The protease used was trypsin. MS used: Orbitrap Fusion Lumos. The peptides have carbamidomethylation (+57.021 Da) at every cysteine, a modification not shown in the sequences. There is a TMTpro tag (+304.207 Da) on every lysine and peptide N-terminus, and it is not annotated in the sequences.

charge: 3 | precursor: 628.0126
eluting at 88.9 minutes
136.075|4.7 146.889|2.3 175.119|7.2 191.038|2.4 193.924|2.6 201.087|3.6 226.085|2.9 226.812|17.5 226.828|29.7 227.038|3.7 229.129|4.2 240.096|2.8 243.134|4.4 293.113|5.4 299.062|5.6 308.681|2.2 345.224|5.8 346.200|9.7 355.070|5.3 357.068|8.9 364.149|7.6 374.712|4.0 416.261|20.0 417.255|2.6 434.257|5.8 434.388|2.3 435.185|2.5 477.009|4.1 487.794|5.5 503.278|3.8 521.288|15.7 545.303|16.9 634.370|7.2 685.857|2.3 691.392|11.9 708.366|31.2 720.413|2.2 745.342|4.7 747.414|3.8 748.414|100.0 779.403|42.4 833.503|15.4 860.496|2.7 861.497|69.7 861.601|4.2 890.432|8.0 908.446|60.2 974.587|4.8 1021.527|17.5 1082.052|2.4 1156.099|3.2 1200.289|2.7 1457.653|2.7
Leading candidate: Q[Deamidated]SLGGLIEAYEAVAR
Confidence: 99%
Mods: deamidation on Q1
Chemical formula: C77[13C]7H137N19[15N]2O27
Error: -0.5 ppm
Share of listed intensity explained: 77%
Bond coverage: 13 of 14
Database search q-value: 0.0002
Residues the ladder does not order: V13-A14
Peak annotations:
136.08 imm. Y
175.12 y1
201.09 EA internal
229.13 y2-NH3
243.13 IE internal
293.11 YE internal
345.22 y3
364.15 EAY internal
416.26 y4
434.26 b1
435.19 AYEA internal
503.28 b2-H2O
521.29 b2
545.30 y5
634.37 b3
691.39 b4
708.37 y6
748.41 b5
779.40 y7
833.50 a6
861.50 b6
890.43 y8-H2O
908.45 y8
974.59 b7
1021.53 y9